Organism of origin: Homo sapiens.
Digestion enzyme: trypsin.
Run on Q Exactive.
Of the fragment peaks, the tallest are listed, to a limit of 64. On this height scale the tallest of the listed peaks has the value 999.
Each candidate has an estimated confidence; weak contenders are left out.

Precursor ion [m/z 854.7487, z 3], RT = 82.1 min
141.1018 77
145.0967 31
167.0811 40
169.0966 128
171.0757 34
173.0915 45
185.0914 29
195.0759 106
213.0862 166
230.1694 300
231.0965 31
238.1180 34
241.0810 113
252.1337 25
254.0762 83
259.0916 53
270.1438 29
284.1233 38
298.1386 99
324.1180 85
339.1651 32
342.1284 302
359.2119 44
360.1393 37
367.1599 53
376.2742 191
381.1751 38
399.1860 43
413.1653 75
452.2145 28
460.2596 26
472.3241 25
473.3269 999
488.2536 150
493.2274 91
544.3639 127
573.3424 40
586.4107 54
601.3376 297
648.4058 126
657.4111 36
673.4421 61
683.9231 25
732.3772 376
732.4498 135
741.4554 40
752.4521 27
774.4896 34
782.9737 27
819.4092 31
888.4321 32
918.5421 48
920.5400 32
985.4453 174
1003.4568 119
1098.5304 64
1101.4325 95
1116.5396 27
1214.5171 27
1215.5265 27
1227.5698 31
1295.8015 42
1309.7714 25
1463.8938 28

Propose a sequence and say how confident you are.
#1 [+229.1629]-EELMSS[+79.9663]DLEETAGSTSIPK[+229.1629] (strong, 95%)

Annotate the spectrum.
y1 at 376.27, y2 at 473.33, y3 at 586.41, y4 at 673.44, y5 at 774.49, y7 at 918.54, b1 at 359.21, b2 at 488.25, b3 at 601.34, b4 at 732.38, b5 at 819.41, b7 at 1101.43, b8 at 1214.52, b6-H3PO4 at 888.43, b7-H3PO4 at 1003.46, b8-H3PO4 at 1116.54, a2 at 460.26, a3 at 573.34, internal TA-CO at 145.10, internal TA at 173.09, internal ET-H2O at 213.09, internal ET at 231.10, internal EE-H2O at 241.08, internal EE at 259.09, internal EET-H2O at 342.13, internal EET at 360.14, tag ion at 230.17, b8 iso1 at 1215.53

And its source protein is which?
Nucleolar protein 56 (NOP56, O00567), residues 515 to 533.

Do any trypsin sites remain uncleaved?
No site was missed.